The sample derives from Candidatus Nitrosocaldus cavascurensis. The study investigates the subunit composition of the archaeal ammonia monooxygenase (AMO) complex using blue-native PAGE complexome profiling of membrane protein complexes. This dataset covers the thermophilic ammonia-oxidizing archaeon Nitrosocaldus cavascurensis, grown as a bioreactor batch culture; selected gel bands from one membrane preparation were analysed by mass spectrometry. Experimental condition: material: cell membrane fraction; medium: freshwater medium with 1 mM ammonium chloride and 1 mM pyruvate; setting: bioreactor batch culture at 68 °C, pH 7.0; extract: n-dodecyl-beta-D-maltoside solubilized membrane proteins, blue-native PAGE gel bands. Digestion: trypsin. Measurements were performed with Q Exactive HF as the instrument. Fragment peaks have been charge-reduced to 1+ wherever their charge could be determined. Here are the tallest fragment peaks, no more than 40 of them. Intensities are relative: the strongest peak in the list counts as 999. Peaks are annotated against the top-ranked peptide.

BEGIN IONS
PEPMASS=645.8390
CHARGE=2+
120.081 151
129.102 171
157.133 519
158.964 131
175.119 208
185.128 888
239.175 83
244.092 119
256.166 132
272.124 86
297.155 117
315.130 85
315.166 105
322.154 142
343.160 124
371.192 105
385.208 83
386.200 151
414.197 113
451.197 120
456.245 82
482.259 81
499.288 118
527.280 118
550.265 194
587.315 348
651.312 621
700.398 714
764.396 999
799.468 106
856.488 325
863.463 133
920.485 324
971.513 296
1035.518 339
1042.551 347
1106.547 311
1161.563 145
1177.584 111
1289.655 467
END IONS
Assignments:
* 175.12 = y1+ +R
* 322.15 = y2+ +M(ox)
* 451.20 = y3+ +E
* 550.27 = y4+ +V
* 651.31 = y5+ +T
* 764.40 = y6+ +L
* 863.46 = y7+ +V
* 920.49 = y8+ +G
* 1035.52 = y9+ +D
* 1106.55 = y10+ +A
* 1177.58 = y11+ +A
* 185.13 = b2+ +LA
* 256.17 = b3+ +A
* 371.19 = b4+ +D
* 527.28 = b6+ +GV
* 587.32 = y5-CH4SO+
* 700.40 = y6-CH4SO+
* 799.47 = y7-CH4SO+
* 856.49 = y8-CH4SO+
* 971.51 = y9-CH4SO+
* 1042.55 = y10-CH4SO+
* 157.13 = a2+
* 499.29 = a6+
* 244.09 = ADG internal
* 272.12 = DGV internal
* 315.13 = AADG internal
* 343.16 = ADGV internal
* 385.21 = DGVL internal
Best hit: LAADGVLTVEM(ox)R
Confidence: 99%
Alternatives: n/a
Mods: oxidation on M11
Molecular formula: C54H95N15O19S
Monoisotopic mass: 1289.6649 Da
Intensity explained: 82%
Bonds covered: 11 of 11
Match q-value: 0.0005
Taxon: Candidatus Nitrosocaldus
Order not fixed by the main ion series: none